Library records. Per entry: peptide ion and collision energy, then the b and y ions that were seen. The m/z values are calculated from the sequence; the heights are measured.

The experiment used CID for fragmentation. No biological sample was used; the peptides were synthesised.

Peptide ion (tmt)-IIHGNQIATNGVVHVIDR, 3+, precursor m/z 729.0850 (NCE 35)
- 290.146/4 "y2"
- 297.202/6 "b3++"
- 320.182/6 "y5++"
- 325.713/9 "b4++"
- 343.254/19 "b1"
- 369.716/4 "y6++"
- 382.734/22 "b5++"
- 403.230/15 "y3"
- 446.764/100 "b6++"
- 447.761/56 "y8++"
- 456.338/22 "b2"
- 502.298/28 "y4"
- 503.306/78 "b7++"
- 504.783/7 "y9++"
- 538.824/65 "b8++"
- 555.307/6 "y10++"
- 589.348/15 "b9++"
- 590.825/7 "y11++"
- 593.397/28 "b3"
- 639.357/56 "y5"
- 646.370/24 "b10++"
- 647.367/9 "y12++"
- 650.419/13 "b4"
- 674.880/83 "b11++"
- 711.397/13 "y13++"
- 738.426/48 "y6"
- 764.462/15 "b5"
- 768.418/2 "y14++"
- 773.949/24 "b13++"
- 796.929/9 "y15++"
- 837.494/13 "y7"
- 842.478/31 "b14++"
- 865.458/11 "y16++"
- 892.520/33 "b6"
- 894.516/39 "y8"
- 922.000/13 "y17++"
- 948.555/19 "b16++"
- 1005.604/41 "b7"
- 1008.559/28 "y9"
- 1076.641/6 "b8"
- 1109.606/44 "y10"
- 1177.689/2 "b9"
- 1180.643/41 "y11"
- 1291.732/2 "b10"
- 1293.727/9 "y12"
- 1546.890/2 "b13"

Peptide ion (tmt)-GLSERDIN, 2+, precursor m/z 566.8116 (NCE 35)
- 246.145/1 "y2"
- 287.192/1 "b1"
- 386.729/4 "b5++"
- 400.276/2 "b2"
- 423.719/1 "y7++"
- 444.243/100 "b6++"
- 487.308/67 "b3"
- 500.785/49 "b7++"
- 517.273/6 "y4"
- 616.350/5 "b4"
- 733.348/1 "y6"
- 772.451/2 "b5"
- 887.478/4 "b6"
- 1000.562/3 "b7"

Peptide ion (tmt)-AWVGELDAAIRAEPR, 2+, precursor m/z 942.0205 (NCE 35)
- 272.172/10 "y2"
- 301.207/4 "b1"
- 442.259/1 "y8++"
- 472.251/3 "y4"
- 487.287/11 "b2"
- 586.355/11 "b3"
- 628.353/2 "y5"
- 643.377/4 "b4"
- 706.398/4 "b11++"
- 741.437/3 "y6"
- 772.419/20 "b5"
- 791.920/6 "y14++"
- 806.438/15 "b13++"
- 812.474/3 "y7"
- 854.965/8 "b14++"
- 883.511/85 "y8"
- 885.503/9 "b6"
- 998.538/3 "y9"
- 1000.530/100 "b7"
- 1071.567/4 "b8"
- 1111.622/8 "y10"
- 1142.604/6 "b9"
- 1240.664/2 "y11"
- 1255.688/4 "b10"
- 1297.686/4 "y12"
- 1396.754/2 "y13"
- 1411.790/4 "b11"
- 1482.827/3 "b12"
- 1582.834/1 "y14"
- 1611.869/51 "b13"
- 1708.922/2 "b14"

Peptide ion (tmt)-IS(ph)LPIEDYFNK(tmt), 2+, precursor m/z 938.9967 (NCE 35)
- 343.254/13 "b1"
- 376.276/6 "y1"
- 490.319/5 "y2"
- 510.253/5 "b2"
- 623.337/8 "b3"
- 637.387/6 "y3"
- 800.450/53 "y4"
- 833.474/4 "b5"
- 915.477/14 "y5"
- 962.516/6 "b6"
- 1044.520/8 "y6"
- 1077.543/24 "b7"
- 1157.604/2 "y7"
- 1240.606/2 "b8"
- 1254.657/100 "y8"
- 1367.741/28 "y9"
- 1387.675/2 "b9"
- 1501.718/3 "b10"
- 1534.739/4 "y10"

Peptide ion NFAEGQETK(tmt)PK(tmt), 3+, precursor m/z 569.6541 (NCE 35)
- 262.119/12 "b2"
- 333.156/10 "b3"
- 376.276/5 "y1"
- 415.797/7 "y3++"
- 462.198/8 "b4"
- 466.321/11 "y4++"
- 473.328/100 "y2"
- 519.220/4 "b5"
- 530.842/13 "y5++"
- 594.871/4 "y6++"
- 617.817/87 "b9++"
- 623.382/37 "y7++"
- 647.278/2 "b6"
- 666.343/1 "b10++"
- 687.903/35 "y8++"
- 723.422/75 "y9++"
- 776.321/5 "b7"
- 877.369/2 "b8"

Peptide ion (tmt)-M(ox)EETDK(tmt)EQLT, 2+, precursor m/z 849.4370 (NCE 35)
- 377.206/4 "b1"
- 506.248/5 "b2"
- 596.817/2 "y8++"
- 604.815/6 "b6++"
- 635.291/8 "b3"
- 661.338/2 "y9++"
- 669.337/19 "b7++"
- 733.366/47 "b8++"
- 736.339/7 "b4"
- 789.908/100 "b9++"
- 851.365/2 "b5"
- 962.536/7 "y6"
- 1063.583/15 "y7"
- 1192.626/11 "y8"
- 1208.623/1 "b6"
- 1321.668/9 "y9"
- 1337.666/2 "b7"